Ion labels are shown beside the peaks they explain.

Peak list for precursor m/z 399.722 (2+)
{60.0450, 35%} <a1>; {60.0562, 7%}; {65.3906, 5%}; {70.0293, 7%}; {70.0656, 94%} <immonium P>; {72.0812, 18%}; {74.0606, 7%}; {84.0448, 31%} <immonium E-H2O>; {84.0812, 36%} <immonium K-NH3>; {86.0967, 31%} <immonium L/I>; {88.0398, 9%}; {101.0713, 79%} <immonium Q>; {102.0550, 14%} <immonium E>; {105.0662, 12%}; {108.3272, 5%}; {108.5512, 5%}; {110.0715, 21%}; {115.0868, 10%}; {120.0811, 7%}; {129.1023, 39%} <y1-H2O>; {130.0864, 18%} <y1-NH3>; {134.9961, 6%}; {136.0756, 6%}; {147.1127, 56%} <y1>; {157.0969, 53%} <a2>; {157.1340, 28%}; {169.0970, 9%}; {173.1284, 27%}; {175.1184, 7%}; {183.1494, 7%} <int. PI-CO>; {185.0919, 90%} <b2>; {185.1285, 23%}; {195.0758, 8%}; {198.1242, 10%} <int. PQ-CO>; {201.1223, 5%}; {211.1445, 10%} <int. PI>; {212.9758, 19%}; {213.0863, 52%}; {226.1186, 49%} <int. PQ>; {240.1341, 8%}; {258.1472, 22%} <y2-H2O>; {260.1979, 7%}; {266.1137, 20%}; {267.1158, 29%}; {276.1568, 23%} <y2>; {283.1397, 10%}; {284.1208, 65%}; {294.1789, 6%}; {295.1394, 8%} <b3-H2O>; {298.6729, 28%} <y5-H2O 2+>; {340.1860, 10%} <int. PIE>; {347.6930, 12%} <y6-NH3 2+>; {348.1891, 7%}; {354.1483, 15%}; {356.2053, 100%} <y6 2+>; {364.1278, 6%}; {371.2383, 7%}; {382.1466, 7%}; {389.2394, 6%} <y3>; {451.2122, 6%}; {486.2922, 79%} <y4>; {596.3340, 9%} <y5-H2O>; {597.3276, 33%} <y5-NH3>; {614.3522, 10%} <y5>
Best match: SPQPIEK
Confidence in the match: 99%
Alternatives: n/a
PTMs: none
Chemical formula: C35H59N9O12
Intensity explained: 67%
Cleavages seen: 6 of 6
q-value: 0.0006
Source protein: Cyclin-dependent kinase 4 (CDK6, E1BC36)
Residues: 258-264
Taxon: Bos taurus
Observed mass: 797.429 Da
Stretches of unproven order: none

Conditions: The sample material stems from Bos taurus. The sample: strain: German Holstein; material: kidney cortex and medulla; medium: total mixed ration, 15% crude protein. Protease used: trypsin. Analysis was carried out on Q Exactive HF.